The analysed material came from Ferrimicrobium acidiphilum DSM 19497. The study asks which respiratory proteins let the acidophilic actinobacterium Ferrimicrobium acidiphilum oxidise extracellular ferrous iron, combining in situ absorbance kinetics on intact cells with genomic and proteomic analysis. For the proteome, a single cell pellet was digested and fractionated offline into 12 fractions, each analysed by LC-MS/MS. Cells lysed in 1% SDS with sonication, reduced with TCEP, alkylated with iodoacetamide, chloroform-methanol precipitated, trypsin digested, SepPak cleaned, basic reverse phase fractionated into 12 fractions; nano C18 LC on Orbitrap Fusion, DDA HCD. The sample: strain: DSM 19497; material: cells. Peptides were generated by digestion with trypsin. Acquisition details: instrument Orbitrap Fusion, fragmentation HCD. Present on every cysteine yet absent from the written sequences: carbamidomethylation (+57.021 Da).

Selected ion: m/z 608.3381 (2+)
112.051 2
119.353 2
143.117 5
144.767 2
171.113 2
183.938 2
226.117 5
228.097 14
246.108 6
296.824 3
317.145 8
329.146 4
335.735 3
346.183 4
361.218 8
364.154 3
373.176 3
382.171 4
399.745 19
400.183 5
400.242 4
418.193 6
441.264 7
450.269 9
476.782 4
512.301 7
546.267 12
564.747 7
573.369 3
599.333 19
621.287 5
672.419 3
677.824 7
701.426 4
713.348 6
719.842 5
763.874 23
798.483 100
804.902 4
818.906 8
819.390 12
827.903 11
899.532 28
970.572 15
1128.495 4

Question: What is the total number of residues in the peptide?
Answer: The peptide has 12 residues.

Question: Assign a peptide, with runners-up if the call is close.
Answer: SSAATPQLVSVR (prob. 0.99)

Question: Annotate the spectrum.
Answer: 226.117 (internal-PQ), 228.097 (b_3-H2O), 246.108 (b_3), 317.145 (b_4), 361.218 (y_3), 399.745 (y_7++), 400.183 (b_5-H2O), 418.193 (b_5), 441.264 (y_8-H2O++), 450.269 (y_8++), 476.782 (y_9-H2O++), 512.301 (y_10-H2O++), 573.369 (y_5), 599.333 (parent-H2O++), 701.426 (y_6), 798.483 (y_7), 899.532 (y_8), 970.572 (y_9)

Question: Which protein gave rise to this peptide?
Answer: Ribonuclease J 1 (rnjA, A0A0D8FVU2), residues 3 to 14.